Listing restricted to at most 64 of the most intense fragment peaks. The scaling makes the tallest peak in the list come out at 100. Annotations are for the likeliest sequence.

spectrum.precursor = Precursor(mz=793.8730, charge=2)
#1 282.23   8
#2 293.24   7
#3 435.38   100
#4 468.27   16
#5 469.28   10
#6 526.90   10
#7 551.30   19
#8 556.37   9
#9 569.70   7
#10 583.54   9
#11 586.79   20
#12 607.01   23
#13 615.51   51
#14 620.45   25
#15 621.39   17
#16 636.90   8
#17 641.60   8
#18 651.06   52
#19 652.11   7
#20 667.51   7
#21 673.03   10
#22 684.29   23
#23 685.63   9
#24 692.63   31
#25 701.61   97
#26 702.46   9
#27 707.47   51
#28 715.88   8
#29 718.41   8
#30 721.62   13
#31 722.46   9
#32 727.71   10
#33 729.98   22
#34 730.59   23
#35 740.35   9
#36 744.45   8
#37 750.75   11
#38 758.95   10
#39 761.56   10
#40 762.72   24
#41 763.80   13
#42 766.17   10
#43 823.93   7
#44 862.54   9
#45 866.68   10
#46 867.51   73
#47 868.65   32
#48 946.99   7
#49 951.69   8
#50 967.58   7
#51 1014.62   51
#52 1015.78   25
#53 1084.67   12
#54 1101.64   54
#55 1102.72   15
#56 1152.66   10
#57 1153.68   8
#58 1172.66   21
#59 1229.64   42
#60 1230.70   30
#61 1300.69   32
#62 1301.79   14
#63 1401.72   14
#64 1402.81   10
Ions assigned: 435.38 y3, 620.45 y4, 707.47 y5, 867.51 y6, 1014.62 y7, 1101.64 y8, 551.30 y8++, 1172.66 y9, 586.79 y9++, 1229.64 y10, 615.51 y10++, 1300.69 y11, 651.06 y11++, 1401.72 y12, 701.61 y12++, 967.58 b10, 1152.66 b11, 1084.67 y8-NH3, 468.27 b6-H2O, 556.37 b7-NH3, 862.54 b9-H2O, 868.65 y6 isotope, 1015.78 y7 isotope, 1102.72 y8 isotope, 1153.68 b11 isotope, 1230.70 y10 isotope, 1301.79 y11 isotope, 1402.81 y12 isotope
Proposed sequence: GQTAGASFC[Carbamidomethyl]SK[Carbamidomethyl]PYR
Assignment confidence: fairly high
Close rivals: nothing close
Formula: C67H103N21O22S
Precursor mass error: +0.5 ppm
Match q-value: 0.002
Protein: Period circadian protein (per, P07663)
Organism: Drosophila melanogaster
Measured neutral mass: 1585.731 Da
Stretches of unproven order: G1-Q2, P12-R14

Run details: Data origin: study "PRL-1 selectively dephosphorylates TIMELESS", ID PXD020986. The sample was obtained from Drosophila melanogaster. The sample: strain: S2; material: cells, immunoprecipitated gel band. For digestion, trypsin was used. Fragmentation by CID; spectra measured on LTQ Orbitrap Elite. Fragment tolerance: 0.5 m/z.